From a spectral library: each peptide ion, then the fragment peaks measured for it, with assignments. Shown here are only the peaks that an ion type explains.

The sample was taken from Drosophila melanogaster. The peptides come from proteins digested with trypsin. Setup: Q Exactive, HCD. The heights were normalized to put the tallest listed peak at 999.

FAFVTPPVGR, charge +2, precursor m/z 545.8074
120.081/999 F immonium
173.128/34 int. VT-CO
175.119/92 y1
191.118/196 a2
201.124/51 int. VT
219.113/295 b2
219.148/129 int. FV-CO
247.144/69 int. FV
263.161/76 y5²⁺
348.193/35 int. FVT
366.181/115 b3
428.261/90 y4
508.290/55 y5-NH3
525.314/413 y5
626.362/335 y6
725.430/167 y7
872.498/118 y8
Assignment confidence: 99%

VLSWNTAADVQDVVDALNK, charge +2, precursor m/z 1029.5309
101.071/137 Q immonium
129.102/296 y1-H2O
147.113/178 y1
159.092/999 W immonium
185.165/523 a2
201.123/193 int. LS
213.159/445 b2
216.098/299 int. NT
244.129/181 y2-NH3
246.124/330 int. SW-CO
261.155/559 y2
274.118/481 int. SW
282.180/234 b3-H2O
300.191/346 b3
301.129/205 int. WN
374.239/280 y3
388.160/237 int. SWN
445.276/597 y4
468.260/138 b4-H2O
560.306/576 y5
659.373/428 y6
758.443/211 y7
873.462/253 y8
984.504/202 y9-NH3
1001.529/294 y9
1100.589/273 y10
1215.623/431 y11
1286.655/512 y12
1357.695/425 y13
1458.733/307 y14
1572.771/227 y15
Assignment confidence: 99%

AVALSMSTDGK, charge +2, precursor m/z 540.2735
129.102/999 y1-H2O
130.086/378 y1-NH3
143.118/704 a2
147.113/544 y1
171.113/552 b2
242.150/261 b3
507.236/131 y5
909.436/209 y9
Assignment confidence: 99%